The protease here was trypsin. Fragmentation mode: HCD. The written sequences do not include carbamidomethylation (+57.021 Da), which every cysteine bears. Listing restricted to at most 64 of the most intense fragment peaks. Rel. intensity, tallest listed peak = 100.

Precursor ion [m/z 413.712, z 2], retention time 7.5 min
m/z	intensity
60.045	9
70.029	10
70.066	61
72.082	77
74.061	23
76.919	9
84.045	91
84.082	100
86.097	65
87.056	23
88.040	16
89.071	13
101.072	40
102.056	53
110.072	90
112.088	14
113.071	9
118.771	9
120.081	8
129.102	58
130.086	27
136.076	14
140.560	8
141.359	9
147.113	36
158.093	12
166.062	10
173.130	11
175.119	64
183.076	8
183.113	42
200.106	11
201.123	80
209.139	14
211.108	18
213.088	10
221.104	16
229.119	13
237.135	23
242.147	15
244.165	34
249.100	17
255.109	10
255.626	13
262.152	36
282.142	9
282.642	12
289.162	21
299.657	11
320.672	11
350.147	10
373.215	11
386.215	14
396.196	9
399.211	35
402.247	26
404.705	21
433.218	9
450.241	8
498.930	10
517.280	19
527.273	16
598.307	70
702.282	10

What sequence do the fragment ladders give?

The precursor has m/z 413.712 and charge 2+, which gives a neutral mass of 825.409 Da.

y ladder as read from the C-terminus, with water plus a proton (19.018) as the base:
y1 175.119: +156.101 = R
y2 262.152: +87.033 = S
y3 399.211: +137.059 = H
y4 527.273: +128.062 = Q
y5 598.307: +71.034 = A
Final y -> MH+: 228.11 = a gap that could be D + L/I, or E + V, or M + P

These steps get as far as <228.11>AQHSR, leaving the gaps open.

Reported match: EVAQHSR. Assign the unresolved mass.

228.11 = EV (calculated 228.111)
Calculated mass 825.409 Da; observed 825.409 Da.

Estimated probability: 98%
Annotation: 60.045 [immonium S]; 72.082 [immonium V]; 84.045 [immonium E-H2O]; 101.072 [immonium Q]; 102.056 [a1]; 110.072 [immonium H]; 112.088 [immonium R-NH3]; 158.093 [y1-NH3]; 175.119 [y1]; 201.123 [a2]; 211.108 [b2-H2O]; 229.119 [b2]; 255.626 [y4-NH3(2+)]; 262.152 [y2]; 299.657 [y5(2+)]; 399.211 [y3]; 404.705 [precursor-H2O(2+)]; 527.273 [y4]; 598.307 [y5]